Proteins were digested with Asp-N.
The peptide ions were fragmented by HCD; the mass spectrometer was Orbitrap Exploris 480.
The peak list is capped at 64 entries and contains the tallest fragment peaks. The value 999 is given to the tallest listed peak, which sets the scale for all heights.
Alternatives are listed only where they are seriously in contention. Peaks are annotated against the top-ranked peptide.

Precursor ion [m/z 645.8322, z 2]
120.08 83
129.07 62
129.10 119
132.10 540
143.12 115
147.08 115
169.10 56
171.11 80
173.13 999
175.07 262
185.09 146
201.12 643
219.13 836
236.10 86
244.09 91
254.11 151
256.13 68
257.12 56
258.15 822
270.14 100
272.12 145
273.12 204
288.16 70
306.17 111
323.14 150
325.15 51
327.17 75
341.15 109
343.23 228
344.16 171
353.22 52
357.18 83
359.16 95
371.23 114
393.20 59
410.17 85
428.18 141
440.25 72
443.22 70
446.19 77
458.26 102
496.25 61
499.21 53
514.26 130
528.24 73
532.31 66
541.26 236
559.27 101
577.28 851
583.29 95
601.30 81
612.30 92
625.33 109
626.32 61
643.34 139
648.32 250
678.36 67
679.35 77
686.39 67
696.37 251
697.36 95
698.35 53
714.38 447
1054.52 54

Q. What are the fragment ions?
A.
a(2): 173.13
y(6): 577.28
y(2): 219.13
b(3): 258.15
b(2): 201.12
y(1): 132.10
b(8): 714.38
int. SS: 175.07
b(8)-H2O: 696.37
y(7): 648.32
a(4): 343.23
int. SGQ: 273.12
int. SGQA: 344.16
int. PSS-H2O: 254.11
int. PS: 185.09
int. PSS: 272.12
b(7): 643.34
int. SS-CO: 147.08
int. LG-CO: 143.12
b(4): 371.23
y(3): 306.17
b(7)-H2O: 625.33
b(5): 458.26
y(6)-H2O: 559.27
int. PSSS: 359.16
int. LG: 171.11
int. PSSSS: 446.19
b(5)-H2O: 440.25
y(3)-H2O: 288.16
int. APS: 256.13
a(8): 686.39
b(7)-NH3: 626.32
y(4): 393.20
int. GQA: 257.12
int. AP: 169.10
b(12)-H2O: 1054.52
b(4)-H2O: 353.22

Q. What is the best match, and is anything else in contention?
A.
- SLGLSGQAPSSSSL (almost certain, 99%)

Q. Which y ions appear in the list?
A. y1, y2, y3, y4, y6 and y7.

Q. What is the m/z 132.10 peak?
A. The peak at m/z 132.10 is assigned to y(1), which represents the last residue (L), charge 1+.